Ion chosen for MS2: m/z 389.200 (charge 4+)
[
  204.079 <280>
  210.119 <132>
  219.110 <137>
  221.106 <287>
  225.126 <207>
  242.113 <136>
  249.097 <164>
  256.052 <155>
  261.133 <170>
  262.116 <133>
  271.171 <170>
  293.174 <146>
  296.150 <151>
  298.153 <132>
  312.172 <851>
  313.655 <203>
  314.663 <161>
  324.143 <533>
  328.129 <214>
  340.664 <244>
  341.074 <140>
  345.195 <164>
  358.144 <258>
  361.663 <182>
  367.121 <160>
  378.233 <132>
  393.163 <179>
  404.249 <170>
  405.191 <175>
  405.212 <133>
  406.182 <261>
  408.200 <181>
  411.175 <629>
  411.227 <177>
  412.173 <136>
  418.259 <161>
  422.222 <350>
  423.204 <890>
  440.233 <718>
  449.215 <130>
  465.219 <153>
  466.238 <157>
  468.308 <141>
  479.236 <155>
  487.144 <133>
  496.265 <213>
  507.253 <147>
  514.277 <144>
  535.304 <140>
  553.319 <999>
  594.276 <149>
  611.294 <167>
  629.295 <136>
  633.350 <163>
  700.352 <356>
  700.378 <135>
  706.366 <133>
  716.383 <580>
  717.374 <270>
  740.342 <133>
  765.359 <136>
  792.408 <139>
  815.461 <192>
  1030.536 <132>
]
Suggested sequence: SWHLSQVYLQHR [firm, 99%]
Mods: none
Calculated mass: 1552.7899 Da
Matched intensity: 43%
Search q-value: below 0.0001
Source protein: Alpha-N-acetylglucosaminidase (Naglu, O88325)
Taxon: Mus musculus
Neutral mass: 1552.771 Da
Labelled peaks: y2 at 312.172, b6-NH3++ at 361.663, b3-H2O at 393.163, internal YLQ at 405.212, b3 at 411.175, y3-H2O at 422.222, y3-NH3 at 423.204, y3 at 440.233, internal HLSQ at 466.238, y8-NH3++ at 507.253, y4-H2O at 535.304, y4 at 553.319, b5 at 611.294, y5 at 716.383, y6 at 815.461, y8 at 1030.536

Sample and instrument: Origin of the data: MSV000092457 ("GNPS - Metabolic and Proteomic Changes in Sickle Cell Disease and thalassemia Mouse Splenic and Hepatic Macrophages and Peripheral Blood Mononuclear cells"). Species: Mus musculus. Protein digestion was performed with trypsin. The spectra were recorded on timsTOF Pro 2.